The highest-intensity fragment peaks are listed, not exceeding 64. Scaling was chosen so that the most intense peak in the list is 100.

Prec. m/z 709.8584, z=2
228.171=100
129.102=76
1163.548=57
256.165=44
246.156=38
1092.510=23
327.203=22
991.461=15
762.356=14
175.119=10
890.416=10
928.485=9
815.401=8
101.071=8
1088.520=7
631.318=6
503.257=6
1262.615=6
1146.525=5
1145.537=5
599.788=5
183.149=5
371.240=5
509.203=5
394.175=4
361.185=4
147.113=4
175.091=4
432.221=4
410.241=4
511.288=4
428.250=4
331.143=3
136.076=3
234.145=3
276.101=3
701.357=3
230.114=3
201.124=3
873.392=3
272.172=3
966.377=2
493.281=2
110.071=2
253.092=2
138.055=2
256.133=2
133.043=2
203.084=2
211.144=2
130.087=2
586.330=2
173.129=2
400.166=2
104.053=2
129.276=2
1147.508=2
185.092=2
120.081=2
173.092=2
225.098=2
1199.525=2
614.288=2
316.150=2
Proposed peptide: (+57.02)-VVATTQMQAADAR
Chance of being right: 0.70
Close rivals: anything else [0.30]
Measured neutral mass: 1417.702 Da
Identified fragments:
101.071 → imm(Q)
104.053 → imm(M)
129.102 → a1
173.092 → internal AT
175.119 → y1
228.171 → a2
230.114 → internal TQ
246.156 → y2
256.165 → b2
327.203 → b3
331.143 → internal MQA
361.185 → y3
410.241 → b4-H2O
428.250 → b4
432.221 → y4
503.257 → y5
511.288 → b5-H2O
614.288 → y6-NH3
631.318 → y6
762.356 → y7
873.392 → y8-NH3
890.416 → y8
991.461 → y9
1092.510 → y10
1145.537 → y11-H2O
1146.525 → y11-NH3
1163.548 → y11
1262.615 → y12

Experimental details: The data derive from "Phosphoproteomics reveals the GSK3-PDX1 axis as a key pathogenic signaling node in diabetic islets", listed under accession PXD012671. The study's record names Homo sapiens and Mus musculus. Sample details: material: pancreatic islets. Proteolysis was carried out with trypsin. Data were collected with HCD fragmentation on Q Exactive.